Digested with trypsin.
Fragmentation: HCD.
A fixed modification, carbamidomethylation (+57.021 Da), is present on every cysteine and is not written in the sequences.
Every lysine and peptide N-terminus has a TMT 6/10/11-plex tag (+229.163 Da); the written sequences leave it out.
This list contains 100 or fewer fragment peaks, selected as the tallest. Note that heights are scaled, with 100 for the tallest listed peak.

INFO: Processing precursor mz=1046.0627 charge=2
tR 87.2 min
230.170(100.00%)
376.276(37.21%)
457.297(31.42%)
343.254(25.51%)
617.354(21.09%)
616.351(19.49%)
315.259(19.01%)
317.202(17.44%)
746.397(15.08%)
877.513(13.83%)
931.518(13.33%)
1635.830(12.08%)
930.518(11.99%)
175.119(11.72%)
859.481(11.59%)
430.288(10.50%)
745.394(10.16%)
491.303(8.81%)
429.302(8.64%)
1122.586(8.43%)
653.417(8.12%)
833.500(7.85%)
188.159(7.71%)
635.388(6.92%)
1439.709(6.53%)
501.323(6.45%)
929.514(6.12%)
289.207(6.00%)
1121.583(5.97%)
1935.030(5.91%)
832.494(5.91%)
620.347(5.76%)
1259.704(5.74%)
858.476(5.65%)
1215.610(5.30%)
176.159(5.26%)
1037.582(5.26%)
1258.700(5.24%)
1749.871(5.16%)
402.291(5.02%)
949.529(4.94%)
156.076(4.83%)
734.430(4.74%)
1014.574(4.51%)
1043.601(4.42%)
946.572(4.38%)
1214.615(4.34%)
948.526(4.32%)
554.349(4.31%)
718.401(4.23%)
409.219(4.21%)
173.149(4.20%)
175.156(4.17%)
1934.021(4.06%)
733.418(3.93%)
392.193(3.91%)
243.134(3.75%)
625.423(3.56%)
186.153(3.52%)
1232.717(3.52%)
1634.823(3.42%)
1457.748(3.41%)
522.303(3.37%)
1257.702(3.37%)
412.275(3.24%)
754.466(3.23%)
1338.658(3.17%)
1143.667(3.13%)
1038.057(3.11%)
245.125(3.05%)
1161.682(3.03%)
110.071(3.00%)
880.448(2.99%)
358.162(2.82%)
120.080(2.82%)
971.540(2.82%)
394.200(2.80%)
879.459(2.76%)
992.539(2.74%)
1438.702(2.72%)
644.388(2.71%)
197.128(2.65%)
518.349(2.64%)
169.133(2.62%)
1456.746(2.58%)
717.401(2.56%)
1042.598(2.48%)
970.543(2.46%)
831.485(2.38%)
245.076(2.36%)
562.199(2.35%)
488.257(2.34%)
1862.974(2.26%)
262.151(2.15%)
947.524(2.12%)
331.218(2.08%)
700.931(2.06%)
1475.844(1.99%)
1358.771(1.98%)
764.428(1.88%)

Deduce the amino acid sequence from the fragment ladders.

Converting the precursor at m/z 1046.0627 (2+) to neutral mass gives 2090.111 Da.

From the C-terminus, the y series, with water plus one proton (19.018) as its origin:
y1 175.119: +156.101 = R
y2 262.151: +87.032 = S
y3 409.219: +147.068 = F
y4 522.303: +113.084 = L/I
y5 635.388: +113.085 = L/I
y6 764.428: +129.040 = E
y7 877.513: +113.085 = L/I
y8 992.539: +115.026 = D
y9 1121.583: +129.044 = E
y ion 1438.702: +317.119 = tentatively M + W, order unknown
y ion 1634.823: +196.121 = tentatively P + V, order unknown
Subtracting the last y ion from MH+: 456.30 = tentatively A + R, or L/I + N, or Q + V, after taking off the terminal +229.16, order unknown

Take a proton (1.007) as the start and read the b series from the N-terminus:
b1 343.254: +342.247 = L/I with the terminal +229.16
b2 457.297: +114.043 = N
b3 554.349: +97.052 = P
b4 653.417: +99.068 = V
b5 754.466: +101.049 = T
b7 970.543: +216.077 = tentatively D + T, or E + S, order unknown
b9 1214.615: +244.072 = tentatively D + E, or M(+15.99) + P, order unknown
b11 1456.746: +242.131 = tentatively E + L/I, order unknown

The steps fix LNPVT<gap 216.077>EDLELLFSR, where a mass stands for residues that they leave open. L is written for L/I.

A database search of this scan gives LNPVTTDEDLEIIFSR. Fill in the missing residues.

216.077 = TD (calculated 216.075)
Peptide mass: 2090.110 Da (calculated).

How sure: 99%
Fragment annotation:
175.119 y1
262.151 y2
409.219 y3
522.303 y4
635.388 y5
764.428 y6
877.513 y7
992.539 y8
1121.583 y9
1438.702 y12
1634.823 y14
343.254 b1
457.297 b2
554.349 b3
653.417 b4
754.466 b5
970.543 b7
1214.615 b9
1456.746 b11
245.125 y2-NH3
392.193 y3-NH3
488.257 y8-NH3++
1439.709 b11-NH3
315.259 a1
429.302 a2
625.423 a4
358.162 int EDL
120.080 imm F
230.170 tag ion
971.540 b7 13C
1215.610 b9 13C
1457.748 b11 13C
Likely also present: SLADELALVDVLEDK [z=2] - y1 376.276, b2 430.288, y2 491.303, b3 501.323, b4 616.351, y3 620.347, b5 745.394, y5 832.494, b6 858.476, b7 929.514, y6 947.524, b8 1042.598